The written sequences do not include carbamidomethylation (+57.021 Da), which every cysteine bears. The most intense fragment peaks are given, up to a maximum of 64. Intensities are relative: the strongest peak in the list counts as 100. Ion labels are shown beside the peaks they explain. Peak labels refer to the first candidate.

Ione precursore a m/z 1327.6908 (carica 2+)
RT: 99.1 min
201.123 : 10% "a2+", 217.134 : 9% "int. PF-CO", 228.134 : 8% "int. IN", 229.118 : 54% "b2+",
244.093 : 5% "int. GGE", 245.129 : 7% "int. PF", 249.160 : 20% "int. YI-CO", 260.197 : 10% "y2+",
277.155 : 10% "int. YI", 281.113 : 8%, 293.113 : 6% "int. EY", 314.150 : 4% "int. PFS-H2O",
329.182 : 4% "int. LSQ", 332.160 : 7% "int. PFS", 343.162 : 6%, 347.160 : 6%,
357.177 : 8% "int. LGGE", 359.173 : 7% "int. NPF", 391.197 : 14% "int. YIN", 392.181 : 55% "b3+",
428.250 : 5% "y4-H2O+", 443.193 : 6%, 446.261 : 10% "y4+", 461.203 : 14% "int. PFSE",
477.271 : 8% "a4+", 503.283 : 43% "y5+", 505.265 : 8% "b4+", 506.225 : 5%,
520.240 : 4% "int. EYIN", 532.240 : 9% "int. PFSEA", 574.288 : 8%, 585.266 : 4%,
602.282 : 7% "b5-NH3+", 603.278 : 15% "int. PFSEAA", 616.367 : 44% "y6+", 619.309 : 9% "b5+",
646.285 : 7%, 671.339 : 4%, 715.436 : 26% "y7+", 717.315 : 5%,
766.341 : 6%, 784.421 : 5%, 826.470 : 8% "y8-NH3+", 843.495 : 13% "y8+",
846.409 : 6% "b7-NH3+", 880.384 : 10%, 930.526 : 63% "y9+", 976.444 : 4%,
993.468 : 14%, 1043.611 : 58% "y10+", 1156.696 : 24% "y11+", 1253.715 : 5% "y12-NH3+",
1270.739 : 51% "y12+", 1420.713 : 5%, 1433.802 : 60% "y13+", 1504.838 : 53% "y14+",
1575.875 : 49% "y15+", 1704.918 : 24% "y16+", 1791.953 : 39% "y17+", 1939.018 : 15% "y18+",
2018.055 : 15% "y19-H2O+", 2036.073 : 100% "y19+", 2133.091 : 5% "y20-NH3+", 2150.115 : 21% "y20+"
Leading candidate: VEYINPFSEAAYNILSQVLGGEIK
Confidence in the match: secure
Runners-up: none
Modifications: none
Explained intensity: 91%
Bonds covered: 20 of 23
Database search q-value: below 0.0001
Protein: Chemotaxis protein CheX (cheX, A0A0B7GUY3)
Location: 3-26
Observed mass: 2653.367 Da

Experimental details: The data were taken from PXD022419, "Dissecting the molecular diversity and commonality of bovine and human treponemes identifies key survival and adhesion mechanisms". Proteolytic enzyme: trypsin. Measured on Q Exactive.